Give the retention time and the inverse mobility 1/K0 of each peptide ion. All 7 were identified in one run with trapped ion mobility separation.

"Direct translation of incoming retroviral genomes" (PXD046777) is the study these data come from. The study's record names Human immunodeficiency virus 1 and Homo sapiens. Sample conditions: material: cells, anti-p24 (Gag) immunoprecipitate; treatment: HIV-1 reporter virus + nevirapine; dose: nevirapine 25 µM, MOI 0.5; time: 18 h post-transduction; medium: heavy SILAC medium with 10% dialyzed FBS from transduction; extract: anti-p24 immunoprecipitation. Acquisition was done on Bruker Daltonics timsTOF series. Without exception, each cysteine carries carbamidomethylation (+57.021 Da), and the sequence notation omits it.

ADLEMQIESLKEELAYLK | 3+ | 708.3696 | 37.9 min | 0.951
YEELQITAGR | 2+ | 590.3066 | 16.3 min | 0.899
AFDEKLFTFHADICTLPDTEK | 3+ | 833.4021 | 30.0 min | 1.022
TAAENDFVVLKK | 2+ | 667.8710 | 14.9 min | 0.991
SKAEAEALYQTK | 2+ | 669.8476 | 7.2 min | 0.959
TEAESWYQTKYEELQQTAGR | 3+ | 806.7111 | 23.1 min | 1.015
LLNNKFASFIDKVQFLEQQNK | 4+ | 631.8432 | 32.0 min | 0.895